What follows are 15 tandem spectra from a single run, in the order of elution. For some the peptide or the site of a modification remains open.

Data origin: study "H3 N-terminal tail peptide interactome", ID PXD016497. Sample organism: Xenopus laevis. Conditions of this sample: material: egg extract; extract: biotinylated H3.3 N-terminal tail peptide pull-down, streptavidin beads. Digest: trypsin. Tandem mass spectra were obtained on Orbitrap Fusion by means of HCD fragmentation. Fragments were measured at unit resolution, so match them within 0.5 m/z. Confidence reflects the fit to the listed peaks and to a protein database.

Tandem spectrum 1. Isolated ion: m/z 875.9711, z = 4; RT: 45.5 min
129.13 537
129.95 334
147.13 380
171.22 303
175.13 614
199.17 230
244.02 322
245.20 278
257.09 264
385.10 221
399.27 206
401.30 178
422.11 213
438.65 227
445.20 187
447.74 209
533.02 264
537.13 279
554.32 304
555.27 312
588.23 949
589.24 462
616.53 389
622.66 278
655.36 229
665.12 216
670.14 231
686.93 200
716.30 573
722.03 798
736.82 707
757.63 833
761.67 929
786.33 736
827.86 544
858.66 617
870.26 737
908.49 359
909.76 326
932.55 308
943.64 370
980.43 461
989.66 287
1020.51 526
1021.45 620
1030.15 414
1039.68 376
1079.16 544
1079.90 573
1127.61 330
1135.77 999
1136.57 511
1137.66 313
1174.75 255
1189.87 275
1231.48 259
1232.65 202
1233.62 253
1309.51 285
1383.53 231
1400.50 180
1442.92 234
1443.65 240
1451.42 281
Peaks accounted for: 129.13 is b2++ or y1-H2O; 147.13 is y1; 257.09 is b2; 385.10 is y3-H2O; 616.53 is b11++; 622.66 is y11++; 716.30 is y6; 722.03 is y13++; 757.63 is y22+++; 827.86 is y24+++; 858.66 is y16++; 943.64 is y8 or y18++; 1020.51 is b9; 1030.15 is b20++; 1135.77 is y22++; 1231.48 is b11; 1232.65 is b11 isotope; 1442.92 is y13
Putative peptide: KKPTPIQLNPNPEGTAVN(deam)GTPTAETNLEALQKK
Probability correct: 75%
Precursor neutral mass: 3499.855 Da

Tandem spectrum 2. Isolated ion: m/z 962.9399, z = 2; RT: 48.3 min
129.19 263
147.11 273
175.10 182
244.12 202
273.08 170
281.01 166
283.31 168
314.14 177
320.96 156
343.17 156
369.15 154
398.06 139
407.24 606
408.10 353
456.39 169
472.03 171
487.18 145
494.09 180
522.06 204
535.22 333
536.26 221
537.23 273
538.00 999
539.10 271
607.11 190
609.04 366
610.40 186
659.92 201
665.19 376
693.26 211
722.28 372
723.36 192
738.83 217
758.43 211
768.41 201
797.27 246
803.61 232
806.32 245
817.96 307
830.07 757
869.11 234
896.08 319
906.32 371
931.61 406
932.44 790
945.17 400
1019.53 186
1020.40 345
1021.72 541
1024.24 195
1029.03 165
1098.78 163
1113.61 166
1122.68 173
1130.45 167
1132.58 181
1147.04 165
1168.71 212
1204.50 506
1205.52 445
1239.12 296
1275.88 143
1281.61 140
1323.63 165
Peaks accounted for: 147.11 is y1; 407.24 is y3; 535.22 is y4; 538.00 is b4; 539.10 is b4 isotope; 609.04 is b5; 693.26 is y6; 722.28 is b6; 723.36 is b6 isotope; 830.07 is y15++; 906.32 is b8; 1019.53 is y9; 1020.40 is b9; 1132.58 is y10
Putative peptide: DC(triox)DRAIAINPDSAQPYK
Probability correct: 85%
PTMs: trioxidation on C2
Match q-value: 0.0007
Precursor neutral mass: 1923.865 Da
Order taken from the database: D1-C2, D3-R4, P10-D11, S12-A13, P15-Y16

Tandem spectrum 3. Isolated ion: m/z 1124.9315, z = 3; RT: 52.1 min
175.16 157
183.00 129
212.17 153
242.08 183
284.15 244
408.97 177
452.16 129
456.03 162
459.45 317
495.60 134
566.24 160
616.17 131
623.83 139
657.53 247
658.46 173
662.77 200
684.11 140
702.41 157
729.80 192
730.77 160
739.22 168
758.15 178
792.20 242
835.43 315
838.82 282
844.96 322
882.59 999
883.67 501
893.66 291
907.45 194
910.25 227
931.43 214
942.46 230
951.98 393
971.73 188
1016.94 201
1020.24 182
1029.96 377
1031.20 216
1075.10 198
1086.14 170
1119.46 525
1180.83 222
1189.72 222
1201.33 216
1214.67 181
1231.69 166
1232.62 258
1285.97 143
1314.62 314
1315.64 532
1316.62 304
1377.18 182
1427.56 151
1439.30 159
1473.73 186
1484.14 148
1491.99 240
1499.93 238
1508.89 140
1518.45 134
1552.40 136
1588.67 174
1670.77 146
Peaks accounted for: none
Putative peptide: unassigned
Precursor neutral mass: 3371.773 Da

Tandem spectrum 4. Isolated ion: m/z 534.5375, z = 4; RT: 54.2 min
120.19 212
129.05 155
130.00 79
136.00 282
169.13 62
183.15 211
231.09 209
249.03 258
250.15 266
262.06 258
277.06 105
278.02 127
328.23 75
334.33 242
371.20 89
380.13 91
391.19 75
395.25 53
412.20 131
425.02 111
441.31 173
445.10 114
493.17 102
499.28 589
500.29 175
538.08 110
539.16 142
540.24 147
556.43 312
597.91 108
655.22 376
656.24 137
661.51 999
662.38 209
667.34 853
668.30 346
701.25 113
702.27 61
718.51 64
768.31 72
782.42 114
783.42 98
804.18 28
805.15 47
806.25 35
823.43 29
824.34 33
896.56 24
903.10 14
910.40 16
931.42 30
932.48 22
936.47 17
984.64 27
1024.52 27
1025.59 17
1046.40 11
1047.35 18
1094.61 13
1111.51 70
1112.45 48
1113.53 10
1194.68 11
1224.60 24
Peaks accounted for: none
Putative peptide: unidentified
Precursor neutral mass: 2134.121 Da

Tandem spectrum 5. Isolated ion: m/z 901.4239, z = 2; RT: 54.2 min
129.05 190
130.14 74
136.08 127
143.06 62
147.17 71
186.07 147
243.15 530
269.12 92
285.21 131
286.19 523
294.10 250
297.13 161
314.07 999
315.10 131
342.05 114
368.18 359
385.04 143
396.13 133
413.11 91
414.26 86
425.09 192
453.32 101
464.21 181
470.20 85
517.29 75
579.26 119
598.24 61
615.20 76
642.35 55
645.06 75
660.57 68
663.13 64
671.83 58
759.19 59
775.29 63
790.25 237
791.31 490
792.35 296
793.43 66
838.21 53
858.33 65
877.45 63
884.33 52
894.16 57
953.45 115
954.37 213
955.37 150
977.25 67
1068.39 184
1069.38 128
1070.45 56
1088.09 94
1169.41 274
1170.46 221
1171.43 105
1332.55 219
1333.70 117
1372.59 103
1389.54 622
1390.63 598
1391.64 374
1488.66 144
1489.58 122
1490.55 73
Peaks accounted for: 129.05 is b2 or y1-H2O; 136.08 is immonium Y; 147.17 is y1; 243.15 is b3; 294.10 is y2; 297.13 is b4-NH3; 314.07 is b4; 396.13 is b5-NH3; 413.11 is b5; 464.21 is y4; 470.20 is b6; 579.26 is y5; 615.20 is b7-H2O; 791.31 is y7; 792.35 is y7 isotope; 954.37 is y8; 955.37 is y8 isotope; 1068.39 is y9; 1069.38 is y9 isotope; 1169.41 is y10; 1170.46 is y10 isotope; 1332.55 is y11; 1333.70 is y11 isotope; 1372.59 is y12-NH3; 1389.54 is y12; 1390.63 is y12 isotope; 1488.66 is y13; 1489.58 is y13 isotope
Putative peptide: GANAVGYTNYPDN(deam)AVFK
Probability correct: 98%
PTMs: deamidation on N13
Precursor neutral mass: 1800.833 Da
Order taken from the database: G1-N3, P11-D12, A14-V15

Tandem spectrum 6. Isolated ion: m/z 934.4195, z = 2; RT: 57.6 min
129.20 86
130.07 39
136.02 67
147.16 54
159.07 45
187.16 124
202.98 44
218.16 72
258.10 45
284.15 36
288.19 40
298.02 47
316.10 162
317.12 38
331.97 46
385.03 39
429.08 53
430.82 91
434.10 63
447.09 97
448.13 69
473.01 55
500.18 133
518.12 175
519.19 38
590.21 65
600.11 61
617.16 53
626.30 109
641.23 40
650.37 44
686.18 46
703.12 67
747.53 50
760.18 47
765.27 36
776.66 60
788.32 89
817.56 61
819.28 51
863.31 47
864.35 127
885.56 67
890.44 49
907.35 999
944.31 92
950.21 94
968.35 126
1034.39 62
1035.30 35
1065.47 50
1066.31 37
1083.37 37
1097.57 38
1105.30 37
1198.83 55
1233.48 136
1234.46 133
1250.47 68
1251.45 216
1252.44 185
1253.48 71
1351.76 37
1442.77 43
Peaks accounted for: 147.16 is y1; 159.07 is a2; 187.16 is b2; 218.16 is y2; 288.19 is a3; 298.02 is b3-H2O; 316.10 is b3; 429.08 is b4-H2O; 434.10 is y4; 447.09 is b4; 500.18 is b5-H2O; 518.12 is b5; 519.19 is b5 isotope; 626.30 is y12++; 686.18 is y6; 968.35 is y9; 1065.47 is y10-H2O; 1083.37 is y10; 1233.48 is y12-H2O; 1251.45 is y12; 1252.44 is y12 isotope
Putative peptide: SVEMAVPADPANLDSEAK and an aluminium ion in place of three protons (+23.958 Da), position not fixed by the fragments
Probability correct: 90%
Protein: acetyl-CoA carboxylase (LOC108715603, A0A1L8HZX3)
Precursor neutral mass: 1866.824 Da

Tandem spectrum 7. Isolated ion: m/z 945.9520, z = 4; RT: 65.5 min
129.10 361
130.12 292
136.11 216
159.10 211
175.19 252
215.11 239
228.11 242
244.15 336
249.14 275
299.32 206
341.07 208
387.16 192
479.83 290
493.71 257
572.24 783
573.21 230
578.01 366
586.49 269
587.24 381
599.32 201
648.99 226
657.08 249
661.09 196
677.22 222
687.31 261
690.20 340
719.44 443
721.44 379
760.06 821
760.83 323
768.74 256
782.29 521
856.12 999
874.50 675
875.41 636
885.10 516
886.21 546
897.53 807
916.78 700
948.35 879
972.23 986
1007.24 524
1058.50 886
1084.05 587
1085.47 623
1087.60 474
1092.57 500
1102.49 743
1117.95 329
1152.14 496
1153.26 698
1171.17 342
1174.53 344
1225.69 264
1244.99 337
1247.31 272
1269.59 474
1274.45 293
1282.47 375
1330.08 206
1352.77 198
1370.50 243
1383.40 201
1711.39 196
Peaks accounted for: 136.11 is immonium Y; 175.19 is y1; 228.11 is b2; 299.32 is b3; 493.71 is b10++; 587.24 is b12++; 690.20 is y6; 768.74 is y22+++; 856.12 is y16++; 874.50 is y8; 972.23 is y18++; 1007.24 is y19++; 1058.50 is y20++; 1084.05 is b22++; 1085.47 is b11; 1152.14 is y22++; 1225.69 is y23++ or b13-H2O; 1269.59 is y24++; 1282.47 is y12
Putative peptide: LNAAHYSTGAVSASFTSTAMTPETTHEAAAIAEDTVR as its M+1 isotope
Probability correct: 99%
PTMs: none
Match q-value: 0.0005
Protein: RING-type E3 ubiquitin-protein ligase PPIL2 (ppil2.S, Q7ZTM1)
Precursor neutral mass: 3779.779 Da (M+1 peak)
Order taken from the database: L1-N2, A4-A10, S14-F15, T16-S17, M20-T21, E23-T25, H26-A29, A30-I31, A32-V36

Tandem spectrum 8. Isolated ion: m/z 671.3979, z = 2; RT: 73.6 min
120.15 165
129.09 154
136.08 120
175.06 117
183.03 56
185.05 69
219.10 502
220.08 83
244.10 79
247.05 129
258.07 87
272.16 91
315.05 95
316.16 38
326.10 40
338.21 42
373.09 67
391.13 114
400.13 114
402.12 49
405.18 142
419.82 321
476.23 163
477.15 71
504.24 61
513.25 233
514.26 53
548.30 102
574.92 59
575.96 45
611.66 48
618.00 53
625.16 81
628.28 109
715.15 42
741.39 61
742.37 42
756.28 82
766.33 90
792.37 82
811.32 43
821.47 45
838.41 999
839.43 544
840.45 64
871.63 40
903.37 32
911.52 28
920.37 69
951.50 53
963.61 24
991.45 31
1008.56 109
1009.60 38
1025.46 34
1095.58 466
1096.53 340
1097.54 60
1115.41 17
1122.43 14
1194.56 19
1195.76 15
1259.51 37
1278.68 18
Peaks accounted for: 175.06 is y1; 219.10 is a2; 247.05 is b2; 272.16 is y2; 373.09 is b4-H2O; 391.13 is b4; 400.13 is y3; 419.82 is y7++; 476.23 is a5 or y8++; 504.24 is b5; 513.25 is y4; 514.26 is y4 isotope; 548.30 is y10++; 628.28 is y5; 741.39 is y6; 811.32 is b8-H2O; 821.47 is y7-NH3; 838.41 is y7; 839.43 is y7 isotope; 951.50 is y8; 991.45 is y9-NH3; 1008.56 is y9; 1009.60 is y9 isotope; 1095.58 is y10; 1096.53 is y10 isotope
Putative peptide: FVSGLPIDIKPR
Probability correct: 95%
PTMs: none
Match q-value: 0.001
Precursor neutral mass: 1340.781 Da
Order taken from the database: F1-V2

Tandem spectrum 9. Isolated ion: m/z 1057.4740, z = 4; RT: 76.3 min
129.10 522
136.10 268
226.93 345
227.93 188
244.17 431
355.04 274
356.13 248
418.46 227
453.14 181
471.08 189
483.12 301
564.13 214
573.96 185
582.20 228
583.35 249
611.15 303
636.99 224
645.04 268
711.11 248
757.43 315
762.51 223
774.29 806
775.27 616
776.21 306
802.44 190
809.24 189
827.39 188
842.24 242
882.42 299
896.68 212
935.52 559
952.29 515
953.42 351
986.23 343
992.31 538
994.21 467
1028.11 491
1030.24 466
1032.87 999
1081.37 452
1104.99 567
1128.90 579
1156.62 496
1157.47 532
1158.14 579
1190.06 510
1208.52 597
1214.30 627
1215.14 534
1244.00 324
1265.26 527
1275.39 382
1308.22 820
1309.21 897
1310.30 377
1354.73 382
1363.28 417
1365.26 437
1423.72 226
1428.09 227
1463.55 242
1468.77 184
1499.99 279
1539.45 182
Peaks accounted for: 244.17 is b2 or b4++; 564.13 is y4; 774.29 is b7; 827.39 is y13++; 986.23 is b18++; 1030.24 is b19++; 1081.37 is y8; 1128.90 is y19++; 1157.47 is y20++; 1208.52 is b11-H2O; 1214.30 is y21++; 1265.26 is y22++; 1428.09 is y25-NH3++ or y25-H2O++
Putative peptide: KDNEDTAPEEPEQQSTN(deam)GSSVTEVDEVTKQMEEFELR
Probability correct: 30%
Close rivals: KDN(deam)EDTAPEEPEQQSTNGSSVTEVDEVTKQMEEFELR, 10%; KDNEDTAPEEPEQ(deam)QSTNGSSVTEVDEVTKQMEEFELR, 5%; KDNEDTAPEEPEQQ(deam)STNGSSVTEVDEVTKQMEEFELR, 5%
These differ only in where the modification sits.
Precursor neutral mass: 4225.867 Da

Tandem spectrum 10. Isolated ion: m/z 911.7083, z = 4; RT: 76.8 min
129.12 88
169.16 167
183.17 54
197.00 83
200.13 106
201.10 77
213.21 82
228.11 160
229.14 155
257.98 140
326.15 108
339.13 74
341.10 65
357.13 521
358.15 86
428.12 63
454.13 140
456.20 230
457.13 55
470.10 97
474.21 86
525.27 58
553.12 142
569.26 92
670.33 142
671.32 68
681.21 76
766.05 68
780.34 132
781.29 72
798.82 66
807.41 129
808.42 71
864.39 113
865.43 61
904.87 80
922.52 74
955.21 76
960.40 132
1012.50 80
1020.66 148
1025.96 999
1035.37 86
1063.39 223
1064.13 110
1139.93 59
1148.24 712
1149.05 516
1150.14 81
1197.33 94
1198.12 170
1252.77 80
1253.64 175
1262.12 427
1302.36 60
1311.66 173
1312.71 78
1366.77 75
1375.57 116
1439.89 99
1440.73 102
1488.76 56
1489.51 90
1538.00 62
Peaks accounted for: 339.13 is b3-H2O; 357.13 is b3; 358.15 is b3 isotope; 428.12 is a4; 456.20 is b4; 457.13 is b4 isotope; 474.21 is y4; 569.26 is b5; 670.33 is y6; 671.32 is y6 isotope; 798.82 is y20+++; 807.41 is y7; 808.42 is y7 isotope; 922.52 is y8; 960.40 is y24+++; 1025.96 is y17-H2O++ or y26+++; 1035.37 is y17++; 1063.39 is y27+++; 1148.24 is y19++; 1252.77 is y21-H2O++; 1375.57 is y23++; 1439.89 is y24++; 1489.51 is y25++; 1538.00 is y26++
Putative peptide: VEQVLPVEQVQVPEPERFELEMDDHPVAQQK as its M+1 isotope
Probability correct: 35%
Close rivals: VEQVLPVEQVQ(deam)VPEPERFELEMDDHPVAQQK, 25%
Precursor neutral mass: 3642.804 Da (M+1 peak)

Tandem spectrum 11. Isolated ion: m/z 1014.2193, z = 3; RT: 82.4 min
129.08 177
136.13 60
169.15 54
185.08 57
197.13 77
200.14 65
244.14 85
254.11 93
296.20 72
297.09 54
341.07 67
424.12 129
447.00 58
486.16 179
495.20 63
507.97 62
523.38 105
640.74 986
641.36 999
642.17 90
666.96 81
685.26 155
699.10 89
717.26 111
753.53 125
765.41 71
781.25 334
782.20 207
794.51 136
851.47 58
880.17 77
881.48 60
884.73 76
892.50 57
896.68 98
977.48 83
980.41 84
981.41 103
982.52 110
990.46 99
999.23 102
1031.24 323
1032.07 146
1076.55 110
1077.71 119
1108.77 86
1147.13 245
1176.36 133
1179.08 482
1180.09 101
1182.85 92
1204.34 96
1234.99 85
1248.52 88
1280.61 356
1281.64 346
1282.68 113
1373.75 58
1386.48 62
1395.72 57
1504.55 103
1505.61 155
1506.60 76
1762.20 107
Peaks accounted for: 200.14 is b2; 495.20 is y8++; 641.36 is y11++; 685.26 is b7; 765.41 is b8-NH3; 881.48 is b9; 980.41 is b10; 982.52 is y17++; 990.46 is y27+++; 1031.24 is y18++; 1077.71 is b11; 1179.08 is y21++; 1280.61 is y11; 1281.64 is y11 isotope; 1395.72 is y12
Putative peptide: AKPSSVDPVVPPIPM(ox)NDPPPGFRDILLR
Probability correct: 35%
Precursor neutral mass: 3039.636 Da

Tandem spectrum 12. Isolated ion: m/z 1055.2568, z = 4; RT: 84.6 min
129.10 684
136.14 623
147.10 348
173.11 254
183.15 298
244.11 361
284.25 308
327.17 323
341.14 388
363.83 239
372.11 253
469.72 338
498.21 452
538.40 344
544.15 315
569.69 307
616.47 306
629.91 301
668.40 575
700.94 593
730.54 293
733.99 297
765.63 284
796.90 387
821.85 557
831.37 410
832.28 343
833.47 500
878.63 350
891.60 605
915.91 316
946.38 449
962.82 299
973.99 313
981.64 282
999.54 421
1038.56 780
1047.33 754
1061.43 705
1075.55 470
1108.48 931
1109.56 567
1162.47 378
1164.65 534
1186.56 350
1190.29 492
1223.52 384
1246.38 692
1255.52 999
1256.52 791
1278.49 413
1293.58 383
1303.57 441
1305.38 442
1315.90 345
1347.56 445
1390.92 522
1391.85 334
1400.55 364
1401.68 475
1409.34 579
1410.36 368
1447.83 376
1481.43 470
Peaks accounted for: 136.14 is immonium Y; 147.10 is y1; 498.21 is y4; 668.40 is y6; 700.94 is y12++; 831.37 is y7; 1061.43 is y9; 1108.48 is b10 or b20++; 1164.65 is y20++; 1246.38 is y21++; 1255.52 is b11; 1256.52 is b11 isotope; 1303.57 is y11; 1400.55 is y12; 1409.34 is b25++
Putative peptide: KYSDLTSLEAFPSSSIYPTKDEENNPLETEYGLSTYK as its M+1 isotope
Probability correct: 90%
PTMs: none
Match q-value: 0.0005
Protein: Maternal DNA replication licensing factor mcm3 (mmcm3, P49739)
Precursor neutral mass: 4216.998 Da (M+1 peak)
Order taken from the database: K1-F11, P12-I16, P18-N25, L27-E28, T29-E30, G32-L33, S34-Y36

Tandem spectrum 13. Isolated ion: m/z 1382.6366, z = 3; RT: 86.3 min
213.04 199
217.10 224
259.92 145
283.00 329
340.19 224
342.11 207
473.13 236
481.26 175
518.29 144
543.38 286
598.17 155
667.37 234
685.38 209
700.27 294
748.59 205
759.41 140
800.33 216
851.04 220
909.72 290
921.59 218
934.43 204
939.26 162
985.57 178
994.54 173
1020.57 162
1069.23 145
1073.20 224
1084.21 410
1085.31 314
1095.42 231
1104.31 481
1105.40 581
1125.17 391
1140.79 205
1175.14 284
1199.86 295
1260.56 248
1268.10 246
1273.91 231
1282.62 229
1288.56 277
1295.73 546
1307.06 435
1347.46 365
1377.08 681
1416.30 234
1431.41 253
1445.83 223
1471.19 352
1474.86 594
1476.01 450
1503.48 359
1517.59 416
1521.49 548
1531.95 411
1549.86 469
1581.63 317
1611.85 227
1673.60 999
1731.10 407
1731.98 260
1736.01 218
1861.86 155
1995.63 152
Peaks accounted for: 283.00 is b4; 685.38 is b8; 800.33 is b9; 1084.21 is b12; 1085.31 is b12 isotope; 1105.40 is y9; 1125.17 is y18++ or b23-NH3++; 1175.14 is b24-H2O++; 1273.91 is y21-NH3++ or y21-H2O++; 1282.62 is y21++; 1288.56 is y34+++; 1474.86 is y25++; 1521.49 is b29++; 1531.95 is y26++; 1581.63 is y27++; 1673.60 is y29++; 1731.10 is y30++
Putative peptide: GPGATDSVDGQVLGQLSGEEPDRTWEPVYPEMSEEQ(deam)VR
Probability correct: 80%
Precursor neutral mass: 4144.888 Da

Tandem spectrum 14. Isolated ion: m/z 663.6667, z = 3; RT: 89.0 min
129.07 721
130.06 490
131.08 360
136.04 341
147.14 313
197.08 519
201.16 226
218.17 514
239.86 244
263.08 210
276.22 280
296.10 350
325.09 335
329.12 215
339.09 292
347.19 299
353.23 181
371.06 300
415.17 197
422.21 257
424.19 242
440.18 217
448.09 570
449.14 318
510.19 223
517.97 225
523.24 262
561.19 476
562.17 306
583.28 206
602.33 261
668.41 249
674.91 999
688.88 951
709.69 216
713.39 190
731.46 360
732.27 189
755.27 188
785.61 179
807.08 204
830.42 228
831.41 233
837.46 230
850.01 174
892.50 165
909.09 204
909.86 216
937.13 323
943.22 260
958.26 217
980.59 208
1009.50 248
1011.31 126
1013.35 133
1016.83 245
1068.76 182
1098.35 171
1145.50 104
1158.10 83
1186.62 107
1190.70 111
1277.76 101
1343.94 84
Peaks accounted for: 129.07 is b2; 147.14 is y1; 201.16 is y2-NH3; 218.17 is y2; 325.09 is b4; 329.12 is y3-H2O; 347.19 is y3; 424.19 is b5; 448.09 is y4; 523.24 is b6; 561.19 is y5; 602.33 is b7-H2O; 980.59 is b11; 1009.50 is y9; 1190.70 is b13; 1277.76 is b14
Putative peptide: AGVPVVPGTDSPISC(triox)LTEAK
Probability correct: 85%
PTMs: trioxidation on C15
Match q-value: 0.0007
Protein: Pyruvate carboxylase (LOC108715122, A0A1L8GCZ4)
Precursor neutral mass: 1987.978 Da
Order taken from the database: A1-G2, V3-P4, P7-S11, P12-I13

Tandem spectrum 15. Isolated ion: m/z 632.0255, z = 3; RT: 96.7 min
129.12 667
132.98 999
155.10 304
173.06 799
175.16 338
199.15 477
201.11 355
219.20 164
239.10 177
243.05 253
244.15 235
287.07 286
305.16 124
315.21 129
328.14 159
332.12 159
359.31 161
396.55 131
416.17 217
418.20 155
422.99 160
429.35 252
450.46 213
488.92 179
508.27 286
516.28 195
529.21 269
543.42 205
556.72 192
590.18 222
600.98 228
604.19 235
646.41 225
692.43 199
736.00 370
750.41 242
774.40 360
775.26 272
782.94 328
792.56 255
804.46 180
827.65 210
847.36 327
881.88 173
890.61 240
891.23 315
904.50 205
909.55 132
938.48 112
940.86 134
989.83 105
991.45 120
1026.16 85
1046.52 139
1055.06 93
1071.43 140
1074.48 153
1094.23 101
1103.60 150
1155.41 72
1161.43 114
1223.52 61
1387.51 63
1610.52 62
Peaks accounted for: 173.06 is a2; 175.16 is y1; 201.11 is b2; 529.21 is y4; 590.18 is y9++; 692.43 is y5; 782.94 is y12++; 847.36 is y13++; 890.61 is y14++; 904.50 is y7
Putative peptide: LSEDRIQFLVYQILR as its M+1 isotope
Probability correct: 99%
PTMs: none
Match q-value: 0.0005
Precursor neutral mass: 1893.055 Da (M+1 peak)
Order taken from the database: D4-I6, Q7-F8, L9-V10, Q12-L14